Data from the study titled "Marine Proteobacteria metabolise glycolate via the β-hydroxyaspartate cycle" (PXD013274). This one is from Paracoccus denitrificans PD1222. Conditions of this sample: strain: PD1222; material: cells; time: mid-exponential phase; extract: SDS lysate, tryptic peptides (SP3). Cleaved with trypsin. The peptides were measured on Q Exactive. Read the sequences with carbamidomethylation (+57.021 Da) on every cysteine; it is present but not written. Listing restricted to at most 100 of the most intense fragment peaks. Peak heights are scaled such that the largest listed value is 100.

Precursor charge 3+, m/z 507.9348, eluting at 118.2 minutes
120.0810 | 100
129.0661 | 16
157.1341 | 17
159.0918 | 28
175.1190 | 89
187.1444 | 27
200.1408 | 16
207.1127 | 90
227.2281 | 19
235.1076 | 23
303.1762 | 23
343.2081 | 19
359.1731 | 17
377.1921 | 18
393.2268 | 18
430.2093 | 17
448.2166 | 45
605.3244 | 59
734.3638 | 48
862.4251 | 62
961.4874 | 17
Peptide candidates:
  SFAAAIVGAEWIMR: 0.99
PTMs: none
Monoisotopic mass: 1520.7810 Da
Cleavages seen: 7 of 13
Protein: Ubiquinone biosynthesis O-methyltransferase (ubiG, A1B582)
Neutral mass: 1520.783 Da
Residues the ladder does not order: S1-F2, G8-A9, W11-M13
Ion assignments: 120.0810 -> imm(F), 129.0661 -> internal GA, 159.0918 -> imm(W), 175.1190 -> y1, 207.1127 -> a2, 235.1076 -> b2, 359.1731 -> b4-H2O, 430.2093 -> b5-H2O, 448.2166 -> b5, 605.3244 -> y4, 734.3638 -> y5, 862.4251 -> y7, 961.4874 -> y8